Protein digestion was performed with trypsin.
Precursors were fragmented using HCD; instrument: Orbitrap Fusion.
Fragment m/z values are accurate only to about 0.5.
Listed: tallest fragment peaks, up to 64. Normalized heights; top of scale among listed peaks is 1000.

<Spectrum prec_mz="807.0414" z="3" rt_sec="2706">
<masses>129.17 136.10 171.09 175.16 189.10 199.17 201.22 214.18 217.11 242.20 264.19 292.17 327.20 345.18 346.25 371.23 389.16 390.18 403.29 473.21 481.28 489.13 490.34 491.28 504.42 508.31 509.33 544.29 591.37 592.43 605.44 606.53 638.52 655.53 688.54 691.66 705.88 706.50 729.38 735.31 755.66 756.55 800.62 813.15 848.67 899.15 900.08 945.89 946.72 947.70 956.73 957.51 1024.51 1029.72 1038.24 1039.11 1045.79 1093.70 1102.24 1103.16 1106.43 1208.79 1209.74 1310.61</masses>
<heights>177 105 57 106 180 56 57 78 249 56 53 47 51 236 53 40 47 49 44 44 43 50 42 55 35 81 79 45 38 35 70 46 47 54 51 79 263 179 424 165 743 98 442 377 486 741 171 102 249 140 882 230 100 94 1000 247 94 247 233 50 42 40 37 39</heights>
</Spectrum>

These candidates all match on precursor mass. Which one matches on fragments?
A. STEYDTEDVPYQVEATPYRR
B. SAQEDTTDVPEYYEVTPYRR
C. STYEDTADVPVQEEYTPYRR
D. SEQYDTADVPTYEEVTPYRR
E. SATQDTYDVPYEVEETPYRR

The answer is D.

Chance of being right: 99%
Peak identities: {"1038.24": "y17++", "956.73": "y16++", "755.66": "y12++", "899.15": "y15++", "848.67": "y14++", "813.15": "y13++", "705.88": "y11++", "217.11": "b2", "345.18": "b3", "1102.24": "y18++", "189.10": "a2", "735.31": "y18+++", "175.16": "y1", "136.10": "Y immonium", "508.31": "b4", "199.17": "b2-H2O", "491.28": "b4-NH3", "327.20": "b3-H2O", "1106.43": "b10", "591.37": "y4"}